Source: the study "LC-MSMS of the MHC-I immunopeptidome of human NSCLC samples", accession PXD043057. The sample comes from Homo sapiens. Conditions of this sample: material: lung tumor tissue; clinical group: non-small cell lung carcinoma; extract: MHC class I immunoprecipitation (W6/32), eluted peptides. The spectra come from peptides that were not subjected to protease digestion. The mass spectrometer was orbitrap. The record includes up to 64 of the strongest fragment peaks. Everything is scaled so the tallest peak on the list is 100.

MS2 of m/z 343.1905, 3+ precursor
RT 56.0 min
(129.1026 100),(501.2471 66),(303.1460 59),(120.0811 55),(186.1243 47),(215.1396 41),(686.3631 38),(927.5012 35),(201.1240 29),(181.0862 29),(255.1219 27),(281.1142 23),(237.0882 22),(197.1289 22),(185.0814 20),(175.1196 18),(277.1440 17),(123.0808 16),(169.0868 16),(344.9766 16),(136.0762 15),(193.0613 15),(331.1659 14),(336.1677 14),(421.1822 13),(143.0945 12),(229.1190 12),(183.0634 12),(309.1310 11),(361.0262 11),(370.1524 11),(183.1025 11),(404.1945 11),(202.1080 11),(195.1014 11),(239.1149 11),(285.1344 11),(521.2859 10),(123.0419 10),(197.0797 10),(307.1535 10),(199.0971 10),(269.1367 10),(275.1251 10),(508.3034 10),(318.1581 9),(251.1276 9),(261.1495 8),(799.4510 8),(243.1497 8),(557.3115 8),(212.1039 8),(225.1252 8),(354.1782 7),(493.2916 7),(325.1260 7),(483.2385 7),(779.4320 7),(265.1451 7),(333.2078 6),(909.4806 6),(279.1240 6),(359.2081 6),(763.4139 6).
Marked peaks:
303.1460 y2
404.1945 y3
501.2471 y4
251.1276 y4^2
686.3631 y6
799.4510 y7
229.1190 b2
285.1344 y2-H2O
483.2385 y4-H2O
201.1240 a2
318.1581 int PTH-H2O
336.1677 int PTH
120.0811 immonium F
Putative peptide: VELGKPTHF 99%
PTMs: none
Formula: C48H74N12O13
Matched intensity: 29%
Bond coverage: 5 of 8
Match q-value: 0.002
Source protein: Filamin-A (FLNA, P21333)
Location: 887-895
Organism: Homo sapiens
Observed mass: 1026.550 Da
Residues whose order the peaks leave open: V1-E2, G4-K5, H8-F9